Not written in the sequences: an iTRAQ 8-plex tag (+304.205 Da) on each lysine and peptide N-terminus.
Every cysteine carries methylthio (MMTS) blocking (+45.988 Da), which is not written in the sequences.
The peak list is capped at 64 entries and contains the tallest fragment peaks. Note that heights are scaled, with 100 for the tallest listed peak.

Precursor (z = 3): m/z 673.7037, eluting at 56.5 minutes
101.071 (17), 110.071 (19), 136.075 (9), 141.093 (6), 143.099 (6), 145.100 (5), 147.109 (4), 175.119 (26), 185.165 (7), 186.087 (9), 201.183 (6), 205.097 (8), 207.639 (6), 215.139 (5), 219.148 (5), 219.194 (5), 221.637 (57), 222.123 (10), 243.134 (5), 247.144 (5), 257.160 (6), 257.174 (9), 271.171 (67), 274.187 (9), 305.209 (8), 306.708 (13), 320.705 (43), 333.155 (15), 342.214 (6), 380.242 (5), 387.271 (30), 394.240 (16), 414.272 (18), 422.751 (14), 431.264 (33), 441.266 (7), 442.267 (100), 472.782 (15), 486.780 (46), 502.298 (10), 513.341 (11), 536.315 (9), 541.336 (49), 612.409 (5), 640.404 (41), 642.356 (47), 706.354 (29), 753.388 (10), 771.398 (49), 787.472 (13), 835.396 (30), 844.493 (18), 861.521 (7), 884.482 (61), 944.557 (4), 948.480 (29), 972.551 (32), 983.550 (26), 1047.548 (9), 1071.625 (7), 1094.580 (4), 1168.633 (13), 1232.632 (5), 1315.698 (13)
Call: HVVFGQVLEGM[Oxidation]DIVR (confidence 99%)
PTMs: oxidation on M11
Chemical formula: C83[13C]7H147N24[15N]O25S
Error: -1.6 ppm
Bonds covered: 13 of 14
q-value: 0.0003
Explained peaks: 175.12 [y1], 274.19 [y2], 387.27 [y3], 502.30 [y4], 706.35 [y6], 835.40 [y7], 948.48 [y8], 1047.55 [y9], 1232.63 [y11], 442.27 [b1], 221.64 [b1 2+], 541.34 [b2], 271.17 [b2 2+], 640.40 [b3], 320.71 [b3 2+], 787.47 [b4], 394.24 [b4 2+], 844.49 [b5], 422.75 [b5 2+], 972.55 [b6], 486.78 [b6 2+], 1071.63 [b7], 536.32 [b7 2+], 257.16 [y2-NH3], 642.36 [y6-CH4SO], 771.40 [y7-CH4SO], 884.48 [y8-CH4SO], 983.55 [y9-CH4SO], 1168.63 [y11-CH4SO], 1315.70 [y12-CH4SO], 414.27 [a1], 513.34 [a2], 612.41 [a3], 944.56 [a6], 186.09 [int. GQ], 205.10 [int. FG], 215.14 [int. LE-CO], 219.15 [int. VF-CO], 243.13 [int. LE], 247.14 [int. VF], 333.16 [int. FGQ], 101.07 [Q immonium], 110.07 [H immonium], 305.21 [tag ion]

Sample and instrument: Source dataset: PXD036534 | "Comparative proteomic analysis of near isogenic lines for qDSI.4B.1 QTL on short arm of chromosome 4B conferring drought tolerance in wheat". The sample is from Triticum aestivum. Recorded for this sample: strain: near-isogenic line pair qDSI.4B.1-8; material: flag leaf; time: 7 days after anthesis; fraction: 8. Protease: trypsin. Mass spectrometer: Q Exactive HF.